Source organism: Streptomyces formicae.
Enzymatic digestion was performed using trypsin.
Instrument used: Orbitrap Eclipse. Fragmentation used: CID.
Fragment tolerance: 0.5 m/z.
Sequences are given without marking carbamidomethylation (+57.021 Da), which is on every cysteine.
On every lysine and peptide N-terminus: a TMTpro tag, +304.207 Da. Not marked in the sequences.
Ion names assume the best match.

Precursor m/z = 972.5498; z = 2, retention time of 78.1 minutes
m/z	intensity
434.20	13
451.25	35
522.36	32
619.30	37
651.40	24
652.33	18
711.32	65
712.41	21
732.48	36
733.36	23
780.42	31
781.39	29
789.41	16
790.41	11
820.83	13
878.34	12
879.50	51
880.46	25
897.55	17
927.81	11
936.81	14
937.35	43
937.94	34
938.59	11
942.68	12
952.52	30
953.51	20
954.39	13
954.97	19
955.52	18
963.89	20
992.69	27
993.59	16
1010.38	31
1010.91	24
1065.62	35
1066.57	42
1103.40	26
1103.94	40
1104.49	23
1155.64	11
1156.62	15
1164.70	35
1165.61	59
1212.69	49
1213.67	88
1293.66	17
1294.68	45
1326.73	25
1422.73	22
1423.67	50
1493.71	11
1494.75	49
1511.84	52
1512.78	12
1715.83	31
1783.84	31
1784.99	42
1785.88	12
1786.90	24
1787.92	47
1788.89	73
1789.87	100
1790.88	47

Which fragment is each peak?
- y1 +K, 451.25
- y2 +A, 522.36
- y3 +E, 651.40
- y4 +E, 780.42
- y5 +V, 879.50
- y6 +L, 992.69
- y7 +Y, 1155.64
- y8 +G, 1212.69
- b1 +E, 434.20
- b3 +GQ, 619.30
- b4 +I, 732.48
- b5 +G, 789.41
- b6 +Y, 952.52
- b7 +L, 1065.62
- b8 +V, 1164.70
- b9 +E, 1293.66
- b10 +E, 1422.73
- b11 +A, 1493.71
- b4 isotope, 733.36
- y5 isotope, 880.46
- b6 isotope, 953.51
- y6 isotope, 993.59

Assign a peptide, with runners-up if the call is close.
{"EGQIGYLVEEAK": 0.99}

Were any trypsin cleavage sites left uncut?
None present.

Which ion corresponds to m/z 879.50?
Peak m/z 879.50 -> y5: the last 5 residues (VEEAK), charge 1+.

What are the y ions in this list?
y1, y2, y3, y4, y5, y6, y7 and y8.